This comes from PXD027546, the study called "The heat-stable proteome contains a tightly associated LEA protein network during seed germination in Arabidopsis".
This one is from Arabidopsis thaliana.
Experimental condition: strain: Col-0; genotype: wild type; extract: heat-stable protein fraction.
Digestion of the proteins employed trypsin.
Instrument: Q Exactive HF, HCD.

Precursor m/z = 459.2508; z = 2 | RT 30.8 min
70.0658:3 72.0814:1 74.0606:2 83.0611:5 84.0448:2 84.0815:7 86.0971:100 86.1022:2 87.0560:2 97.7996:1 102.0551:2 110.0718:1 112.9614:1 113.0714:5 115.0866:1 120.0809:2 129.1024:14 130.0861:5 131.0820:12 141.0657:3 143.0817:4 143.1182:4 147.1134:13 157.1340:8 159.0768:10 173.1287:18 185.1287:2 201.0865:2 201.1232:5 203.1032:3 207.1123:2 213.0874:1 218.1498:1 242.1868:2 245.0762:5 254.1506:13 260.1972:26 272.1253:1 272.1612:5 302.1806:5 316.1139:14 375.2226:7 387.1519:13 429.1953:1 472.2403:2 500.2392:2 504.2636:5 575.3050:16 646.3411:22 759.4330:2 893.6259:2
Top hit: ASLAAEDLK [0.99]
Precursor mass error: +0.5 ppm
Share of listed intensity explained: 87%
Backbone bonds with an ion: 7 of 8
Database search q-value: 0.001
Measured neutral mass: 916.487 Da
Cleavage: one end was not made by the enzyme
Stretches of unproven order: A1-S2
Peak identities:
- 84.04: immonium E-H2O
- 84.08: immonium K-NH3
- 86.10: immonium L/I
- 102.06: immonium E
- 115.09: int(AA-CO)
- 129.10: y1-H2O+
- 130.09: y1-NH3+
- 131.08: a2+
- 141.07: b2-H2O+
- 143.08: int(AA)
- 147.11: y1+
- 157.13: int(LA-CO)
- 159.08: b2+
- 173.13: int(SL-CO)
- 185.13: int(LA)
- 201.09: int(AE)
- 201.12: int(SL)
- 242.19: y2-H2O+
- 245.08: int(ED)
- 254.15: b3-H2O+
- 260.20: y2+
- 272.13: int(AAE)
- 272.16: b3+
- 316.11: int(AED)
- 375.22: y3+
- 387.15: int(AAED)
- 504.26: y4+
- 575.31: y5+
- 646.34: y6+
- 759.43: y7+